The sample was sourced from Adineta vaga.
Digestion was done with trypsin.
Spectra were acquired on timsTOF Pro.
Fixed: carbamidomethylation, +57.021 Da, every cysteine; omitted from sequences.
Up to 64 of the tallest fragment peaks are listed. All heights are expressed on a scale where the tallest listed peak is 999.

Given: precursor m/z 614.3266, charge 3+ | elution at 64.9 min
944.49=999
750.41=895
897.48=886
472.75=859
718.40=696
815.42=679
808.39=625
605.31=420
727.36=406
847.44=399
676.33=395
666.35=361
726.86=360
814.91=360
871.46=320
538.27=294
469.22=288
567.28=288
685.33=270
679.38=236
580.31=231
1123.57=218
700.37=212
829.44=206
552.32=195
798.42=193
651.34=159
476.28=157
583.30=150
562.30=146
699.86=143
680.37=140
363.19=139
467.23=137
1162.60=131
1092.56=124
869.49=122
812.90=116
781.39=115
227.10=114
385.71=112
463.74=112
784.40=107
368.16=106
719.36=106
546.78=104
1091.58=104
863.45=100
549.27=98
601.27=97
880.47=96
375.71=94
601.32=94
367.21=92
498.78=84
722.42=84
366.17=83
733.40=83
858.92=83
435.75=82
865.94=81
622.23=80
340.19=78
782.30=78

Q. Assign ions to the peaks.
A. [(363.19, "y3 +SEK"), (476.28, "y4 +I"), (605.31, "y5 +E"), (718.40, "y6 +L"), (847.44, "y7 +E"), (944.49, "y8 +P"), (472.75, "y8²⁺"), (1091.58, "y9 +F"), (1162.60, "y10 +A"), (699.86, "y12²⁺ +HV"), (814.91, "y14²⁺ +TE"), (871.46, "y15²⁺ +L"), (580.31, "b5"), (679.38, "b6 +V"), (340.19, "b6²⁺"), (750.41, "b7 +A"), (375.71, "b7²⁺"), (897.48, "b8 +F"), (1123.57, "b10 +PE"), (562.30, "b10²⁺"), (829.44, "y7-H2O"), (463.74, "y8-H2O²⁺"), (552.32, "a5"), (722.42, "a7"), (869.49, "a8"), (227.10, "int PE"), (467.23, "int TEHV"), (700.37, "y12²⁺+i"), (815.42, "y14²⁺+i")]

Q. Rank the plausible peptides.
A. VLTEHVAFPELEISEK
How sure: 99%

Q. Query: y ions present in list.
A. y3, y4, y5, y6, y7, y8, y9, y10, y12, y14 and y15.

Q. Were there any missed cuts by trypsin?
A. No missed sites.

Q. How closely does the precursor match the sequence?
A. Calculation gives m/z 614.3279, hence an error of -2.1 ppm.

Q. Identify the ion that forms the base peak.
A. The peak at m/z 944.49 is assigned to y8, which represents the last 8 residues (PELEISEK), charge 1+.